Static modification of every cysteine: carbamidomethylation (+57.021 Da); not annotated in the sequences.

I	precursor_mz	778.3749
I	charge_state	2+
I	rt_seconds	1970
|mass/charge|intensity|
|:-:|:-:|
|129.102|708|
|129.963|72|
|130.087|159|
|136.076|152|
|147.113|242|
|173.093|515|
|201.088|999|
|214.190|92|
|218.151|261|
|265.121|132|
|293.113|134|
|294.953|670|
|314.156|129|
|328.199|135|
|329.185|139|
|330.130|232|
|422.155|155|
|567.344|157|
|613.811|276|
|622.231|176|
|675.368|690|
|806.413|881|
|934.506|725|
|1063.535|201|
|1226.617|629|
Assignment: AEEYEKMSLEQAK
Conf.: almost certain, 99%
Alternatives: none in contention
Elemental formula: C66H106N16O25S | Precursor mass error: +7.5 ppm | Intensity explained: 87% | Observed mass: 1554.735 Da | Residues the ladder does not order: A1-E2, S8-Q11
Matched peaks:
129.10 → y1-H2O
130.09 → y1-NH3
136.08 → imm(Y)
147.11 → y1
173.09 → a2
201.09 → b2
218.15 → y2
265.12 → internal-EY-CO
293.11 → internal-EY
328.20 → y3-H2O
329.19 → y3-NH3
330.13 → b3
422.16 → internal-EEY
613.81 → y10++
622.23 → b5
675.37 → y6
806.41 → y7
934.51 → y8
1063.54 → y9
1226.62 → y10

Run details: Sample origin: Homo sapiens. The sample was digested using trypsin. Peptides were fragmented with HCD.